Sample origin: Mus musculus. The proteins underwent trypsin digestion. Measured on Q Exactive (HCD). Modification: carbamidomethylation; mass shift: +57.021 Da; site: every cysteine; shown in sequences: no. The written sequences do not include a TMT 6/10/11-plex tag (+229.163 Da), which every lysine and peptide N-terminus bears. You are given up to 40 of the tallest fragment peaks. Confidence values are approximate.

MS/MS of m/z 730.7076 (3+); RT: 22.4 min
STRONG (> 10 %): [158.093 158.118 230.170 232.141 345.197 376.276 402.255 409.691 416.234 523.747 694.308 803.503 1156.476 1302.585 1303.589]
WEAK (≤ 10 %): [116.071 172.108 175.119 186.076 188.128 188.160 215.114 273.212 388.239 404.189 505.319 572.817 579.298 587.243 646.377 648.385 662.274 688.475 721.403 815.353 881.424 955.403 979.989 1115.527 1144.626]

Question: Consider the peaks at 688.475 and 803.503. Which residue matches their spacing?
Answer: A residue mass of 115.027, that of aspartate (D), matches the observed gap of 115.028.

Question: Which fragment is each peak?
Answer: 175.119 is y1 +R | 232.141 is y2 +G | 404.189 is y4 +GN[Deamidated] | 662.274 is y6 +EE | 409.691 is y7++ +R | 523.747 is y9++ +LD | 694.308 is y12++ +PED | 688.475 is b2 +TK | 803.503 is b3 +D | 402.255 is b3++ | 1144.626 is b6 +PED | 572.817 is b6++ | 979.989 is b13++ | 158.093 is y1-NH3 | 215.114 is y2-NH3 | 230.170 is tag ion

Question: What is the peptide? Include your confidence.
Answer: TKDPEDLDREEGN[Deamidated]GR, high, 99%

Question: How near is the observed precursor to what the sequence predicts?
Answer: From the calculated m/z, 730.7061, an error of +2.0 ppm follows.